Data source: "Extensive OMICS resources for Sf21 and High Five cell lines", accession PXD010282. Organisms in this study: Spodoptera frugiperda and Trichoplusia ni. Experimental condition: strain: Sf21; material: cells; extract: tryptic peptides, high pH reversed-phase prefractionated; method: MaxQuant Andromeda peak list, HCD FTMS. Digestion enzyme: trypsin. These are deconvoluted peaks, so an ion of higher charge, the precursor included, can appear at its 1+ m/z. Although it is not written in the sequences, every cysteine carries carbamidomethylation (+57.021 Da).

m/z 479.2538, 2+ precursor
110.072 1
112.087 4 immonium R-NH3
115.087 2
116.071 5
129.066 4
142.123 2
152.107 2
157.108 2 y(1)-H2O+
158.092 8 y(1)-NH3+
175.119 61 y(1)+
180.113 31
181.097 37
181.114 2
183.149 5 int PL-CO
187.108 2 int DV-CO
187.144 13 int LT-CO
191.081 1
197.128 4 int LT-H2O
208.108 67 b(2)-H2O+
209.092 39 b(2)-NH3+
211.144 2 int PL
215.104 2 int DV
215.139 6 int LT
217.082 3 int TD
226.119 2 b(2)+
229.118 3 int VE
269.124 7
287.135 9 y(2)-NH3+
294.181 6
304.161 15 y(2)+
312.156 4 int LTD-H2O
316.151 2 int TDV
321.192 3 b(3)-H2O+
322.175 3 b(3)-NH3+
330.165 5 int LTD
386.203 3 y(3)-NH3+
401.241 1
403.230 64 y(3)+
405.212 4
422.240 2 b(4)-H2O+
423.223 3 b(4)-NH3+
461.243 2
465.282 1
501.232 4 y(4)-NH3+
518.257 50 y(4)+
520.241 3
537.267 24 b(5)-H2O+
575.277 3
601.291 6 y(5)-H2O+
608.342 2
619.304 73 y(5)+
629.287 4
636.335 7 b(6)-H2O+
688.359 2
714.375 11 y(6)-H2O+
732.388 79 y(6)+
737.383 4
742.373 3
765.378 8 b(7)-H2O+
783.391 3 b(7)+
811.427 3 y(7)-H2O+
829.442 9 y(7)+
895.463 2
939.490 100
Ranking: {"QPLTDVER": 0.99}
Chemical formula: C40H68N12O15; Calculated monoisotopic mass: 956.4927 Da; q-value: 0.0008; Neutral mass: 956.493 Da